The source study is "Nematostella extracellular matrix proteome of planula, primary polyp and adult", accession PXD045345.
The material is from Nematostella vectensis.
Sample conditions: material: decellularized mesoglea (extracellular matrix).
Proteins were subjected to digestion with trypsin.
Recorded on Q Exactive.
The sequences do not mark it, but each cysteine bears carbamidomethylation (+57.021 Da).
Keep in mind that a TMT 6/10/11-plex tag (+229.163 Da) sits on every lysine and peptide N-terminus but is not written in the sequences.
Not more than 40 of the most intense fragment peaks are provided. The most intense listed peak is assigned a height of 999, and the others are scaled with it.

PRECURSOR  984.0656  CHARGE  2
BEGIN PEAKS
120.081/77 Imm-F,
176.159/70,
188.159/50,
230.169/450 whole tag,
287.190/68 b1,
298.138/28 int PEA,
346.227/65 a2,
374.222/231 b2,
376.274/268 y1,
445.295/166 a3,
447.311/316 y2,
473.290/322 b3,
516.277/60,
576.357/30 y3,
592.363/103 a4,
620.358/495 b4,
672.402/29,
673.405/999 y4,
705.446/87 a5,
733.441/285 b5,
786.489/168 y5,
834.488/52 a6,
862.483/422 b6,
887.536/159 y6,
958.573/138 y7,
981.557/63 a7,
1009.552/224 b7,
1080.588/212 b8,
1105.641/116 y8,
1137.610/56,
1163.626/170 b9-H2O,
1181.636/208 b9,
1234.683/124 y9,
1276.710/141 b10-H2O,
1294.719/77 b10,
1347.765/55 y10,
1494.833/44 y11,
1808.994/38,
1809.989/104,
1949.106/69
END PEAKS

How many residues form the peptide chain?
14 amino acid residues.

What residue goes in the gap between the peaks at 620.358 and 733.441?
The match is leucine or isoleucine (L/I): gap 113.083, residue mass 113.084.

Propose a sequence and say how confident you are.
1. GSVFIEFATLPEAK	high, 99%

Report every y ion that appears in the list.
y1, y2, y3, y4, y5, y6, y7, y8, y9, y10 and y11.

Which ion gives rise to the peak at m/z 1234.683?
Assignment for m/z 1234.683: y9, i.e. the last 9 residues (EFATLPEAK), charge 1+.

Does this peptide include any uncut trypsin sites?
It has none.